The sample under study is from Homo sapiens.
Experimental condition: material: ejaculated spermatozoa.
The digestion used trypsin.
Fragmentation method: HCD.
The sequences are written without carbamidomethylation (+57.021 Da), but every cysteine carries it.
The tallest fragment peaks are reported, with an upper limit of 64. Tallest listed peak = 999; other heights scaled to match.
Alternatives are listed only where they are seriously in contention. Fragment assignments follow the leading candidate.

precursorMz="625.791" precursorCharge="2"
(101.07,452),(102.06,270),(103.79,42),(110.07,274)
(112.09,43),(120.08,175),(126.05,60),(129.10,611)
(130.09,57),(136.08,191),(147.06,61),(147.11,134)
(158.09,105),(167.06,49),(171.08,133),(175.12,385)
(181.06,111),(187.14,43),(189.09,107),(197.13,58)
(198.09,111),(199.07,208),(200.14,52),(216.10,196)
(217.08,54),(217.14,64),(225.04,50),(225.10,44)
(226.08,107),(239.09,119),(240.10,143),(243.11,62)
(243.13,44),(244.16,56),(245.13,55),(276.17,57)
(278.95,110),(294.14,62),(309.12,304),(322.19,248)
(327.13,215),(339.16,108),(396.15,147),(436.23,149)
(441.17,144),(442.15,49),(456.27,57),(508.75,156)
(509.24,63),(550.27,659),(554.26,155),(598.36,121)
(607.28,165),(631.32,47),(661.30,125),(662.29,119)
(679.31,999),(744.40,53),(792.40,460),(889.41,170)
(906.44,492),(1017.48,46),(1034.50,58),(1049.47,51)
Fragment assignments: 679.31 (y5), 550.27 (y4), 906.44 (y7), 792.40 (y6), 101.07 (Imm-Q), 175.12 (y1), 102.06 (a1), 322.19 (y2), 327.13 (b3-18), 199.07 (b2-18), 216.10 (internal SQ), 120.08 (Imm-F), 889.41 (y7-17), 508.75 (y8-18(2+)), 554.26 (b5-18), 436.23 (y3), 441.17 (b4-18), 661.30 (y5-18), 662.29 (y5-17), 198.09 (internal SQ-18), 189.09 (a2), 158.09 (y1-17), 509.24 (y8-17(2+)), 243.11 (internal QN), 1034.50 (y8), 217.08 (b2), 442.15 (b4-17), 1017.48 (y8-17), 112.09 (Imm-R-17)
Proposed sequence: ESQNLENNFR
Match confidence: secure, 99%
Could also be: none close
Formula: C51H79N17O20
Bond coverage: 8 of 9
Species: Homo sapiens
Order not fixed by the main ion series: E1-S2